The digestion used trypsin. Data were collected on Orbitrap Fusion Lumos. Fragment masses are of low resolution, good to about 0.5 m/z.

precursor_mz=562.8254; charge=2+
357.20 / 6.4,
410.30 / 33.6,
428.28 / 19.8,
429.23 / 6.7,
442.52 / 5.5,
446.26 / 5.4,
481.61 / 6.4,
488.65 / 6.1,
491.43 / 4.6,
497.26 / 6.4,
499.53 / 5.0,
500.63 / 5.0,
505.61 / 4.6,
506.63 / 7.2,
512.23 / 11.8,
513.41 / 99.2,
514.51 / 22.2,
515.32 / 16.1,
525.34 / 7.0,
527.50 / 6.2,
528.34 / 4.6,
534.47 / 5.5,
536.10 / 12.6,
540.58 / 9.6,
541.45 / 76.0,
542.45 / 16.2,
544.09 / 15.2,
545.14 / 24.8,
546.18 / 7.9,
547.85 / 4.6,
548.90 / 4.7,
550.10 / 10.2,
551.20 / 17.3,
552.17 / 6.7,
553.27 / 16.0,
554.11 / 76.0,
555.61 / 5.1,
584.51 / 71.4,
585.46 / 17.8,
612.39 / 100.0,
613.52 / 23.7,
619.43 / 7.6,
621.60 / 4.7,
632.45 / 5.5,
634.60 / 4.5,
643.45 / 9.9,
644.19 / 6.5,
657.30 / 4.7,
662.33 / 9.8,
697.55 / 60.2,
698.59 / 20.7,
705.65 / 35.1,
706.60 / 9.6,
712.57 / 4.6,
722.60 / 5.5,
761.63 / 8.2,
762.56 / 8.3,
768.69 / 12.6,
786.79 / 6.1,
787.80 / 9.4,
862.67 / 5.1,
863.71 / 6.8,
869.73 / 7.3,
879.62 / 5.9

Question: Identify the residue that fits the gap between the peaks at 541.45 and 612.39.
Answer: The peaks are 70.94 apart, matching alanine (A) with residue mass 71.04.

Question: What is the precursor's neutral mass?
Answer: 1123.636 Da. Working: subtract the proton mass 1.00728 from the m/z, then multiply by 2.

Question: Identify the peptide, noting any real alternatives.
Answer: (ac)-AAATALAPGLAR
ID confidence: 99%

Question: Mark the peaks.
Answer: 513.41 y5 | 584.51 y6 | 697.55 y7 | 768.69 y8 | 357.20 b4 | 428.28 b5 | 541.45 b6 | 612.39 b7 | 879.62 b10 | 410.30 b5-H2O | 554.11 parent-H2O²⁺ | 429.23 b5 isotope | 514.51 y5 isotope | 542.45 b6 isotope | 585.46 y6 isotope | 613.52 b7 isotope | 698.59 y7 isotope

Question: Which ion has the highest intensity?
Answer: The ion observed at m/z 612.39 is b7. It represents the first 7 residues (AAATALA), charge 1+.

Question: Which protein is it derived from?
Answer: Conserved oligomeric Golgi complex subunit 6 (SELMODRAFT_183082, D8SVF3), residues 2 to 13 (not unique: other genes encoding it, 1).